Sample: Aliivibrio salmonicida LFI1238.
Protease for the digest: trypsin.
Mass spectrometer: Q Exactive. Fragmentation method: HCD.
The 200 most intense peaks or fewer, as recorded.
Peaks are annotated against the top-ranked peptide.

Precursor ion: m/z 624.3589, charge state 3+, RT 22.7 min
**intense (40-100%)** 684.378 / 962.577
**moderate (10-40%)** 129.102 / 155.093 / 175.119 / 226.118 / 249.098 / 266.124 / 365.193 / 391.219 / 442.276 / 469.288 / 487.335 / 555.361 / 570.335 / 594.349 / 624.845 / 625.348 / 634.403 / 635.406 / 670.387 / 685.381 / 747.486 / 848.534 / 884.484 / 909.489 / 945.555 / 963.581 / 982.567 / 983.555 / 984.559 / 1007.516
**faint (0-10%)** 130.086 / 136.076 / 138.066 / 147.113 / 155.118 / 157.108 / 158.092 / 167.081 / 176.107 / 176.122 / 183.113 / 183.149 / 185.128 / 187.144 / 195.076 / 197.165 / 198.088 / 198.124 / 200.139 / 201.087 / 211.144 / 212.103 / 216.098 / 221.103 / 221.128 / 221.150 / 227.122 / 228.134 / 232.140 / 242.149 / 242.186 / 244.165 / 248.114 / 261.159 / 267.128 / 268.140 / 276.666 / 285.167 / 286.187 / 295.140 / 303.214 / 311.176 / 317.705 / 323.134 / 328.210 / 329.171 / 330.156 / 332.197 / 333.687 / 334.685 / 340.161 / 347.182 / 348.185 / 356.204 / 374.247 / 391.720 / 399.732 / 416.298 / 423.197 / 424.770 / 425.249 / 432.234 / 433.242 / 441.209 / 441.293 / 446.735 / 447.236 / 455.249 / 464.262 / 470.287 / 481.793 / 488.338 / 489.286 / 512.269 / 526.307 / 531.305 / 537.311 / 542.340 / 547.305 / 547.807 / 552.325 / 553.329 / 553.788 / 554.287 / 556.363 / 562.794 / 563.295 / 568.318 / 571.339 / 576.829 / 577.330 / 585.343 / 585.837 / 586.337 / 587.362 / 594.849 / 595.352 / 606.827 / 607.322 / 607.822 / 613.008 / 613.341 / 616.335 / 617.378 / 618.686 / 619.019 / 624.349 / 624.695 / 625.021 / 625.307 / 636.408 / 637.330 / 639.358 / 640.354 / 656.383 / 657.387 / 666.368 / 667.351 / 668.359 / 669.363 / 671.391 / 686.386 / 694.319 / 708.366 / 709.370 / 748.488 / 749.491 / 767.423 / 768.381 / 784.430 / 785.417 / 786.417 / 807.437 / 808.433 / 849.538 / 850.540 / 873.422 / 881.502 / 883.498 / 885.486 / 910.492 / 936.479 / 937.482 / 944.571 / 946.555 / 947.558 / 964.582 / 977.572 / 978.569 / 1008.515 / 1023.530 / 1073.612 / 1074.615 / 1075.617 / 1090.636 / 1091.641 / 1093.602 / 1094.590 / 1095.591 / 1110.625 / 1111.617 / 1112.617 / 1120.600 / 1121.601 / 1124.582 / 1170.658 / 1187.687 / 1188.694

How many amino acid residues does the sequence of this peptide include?
16 residues.

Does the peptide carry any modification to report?
No reportable modification.

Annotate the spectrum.
157.108,y1-H2O+
158.092,y1-NH3+
175.119,y1+
176.122,y1+ 13C
185.128,internal AI
198.088,internal TN-H2O
198.124,internal PQ-CO
200.139,y3-NH3++
212.103,internal NP
216.098,internal TN
226.118,internal PQ
227.122,internal PQ 13C
242.186,internal IK
261.159,internal LF
268.140,b2-NH3+
276.666,b5-H2O++
285.167,b2+
286.187,y2-NH3+
303.214,y2+
317.705,y5++
328.210,a3+
332.197,internal LFA
333.687,b6-H2O++
340.161,internal NPQ
356.204,b3+
374.247,y6++
391.219,b7++
391.720,b7++ 13C
416.298,y3+
424.770,y7++
433.242,internal TLFA
441.209,internal TNPQ
441.293,a4+
446.735,b8-NH3++
447.236,b8-NH3++ 13C
455.249,b8++
469.288,b4+
481.793,y8++
487.335,y4+
488.338,y4+ 13C
512.269,b9++
537.311,y9-NH3++
542.340,a5+
552.325,b5-H2O+
553.329,b5-H2O+ 13C
553.788,b10-H2O++
554.287,b10-H2O++ 13C
562.794,b10++
563.295,b10++ 13C
570.335,b5+
571.339,b5+ 13C
585.343,y10-H2O++
585.837,y10-NH3++
586.337,y10-NH3++ 13C
594.349,y10++
594.849,y10++ 13C
595.352,y10++ 13C2
617.378,y5-NH3+
618.686,precursor-NH3+++
619.019,precursor-NH3+++ 13C
634.403,y5+
635.406,y5+ 13C
636.408,y5+ 13C2
656.383,a6+
657.387,a6+ 13C
666.368,b6-H2O+
667.351,b6-NH3+
684.378,b6+
685.381,b6+ 13C
686.386,b6+ 13C2
747.486,y6+
748.488,y6+ 13C
749.491,y6+ 13C2
848.534,y7+
849.538,y7+ 13C
850.540,y7+ 13C2
909.489,b8+
910.492,b8+ 13C
944.571,y8-H2O+
945.555,y8-NH3+
946.555,y8-NH3+ 13C
947.558,y8-NH3+ 13C2
962.577,y8+
963.581,y8+ 13C
964.582,y8+ 13C2
1023.530,b9+
1073.612,y9-NH3+
1074.615,y9-NH3+ 13C
1075.617,y9-NH3+ 13C2
1090.636,y9+
1091.641,y9+ 13C
1124.582,b10+
1170.658,y10-NH3+
1187.687,y10+
1188.694,y10+ 13C

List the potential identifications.
RQAITNPQNTLFAIKR, probability 99%
Likely also present: LQNHAGFKPLVHVAWR (3+, m/z 625.02): b2+ 242.149, y3+ 432.234, y4+ 531.305, y5+ 668.359, b7+ 768.381, y8+ 977.572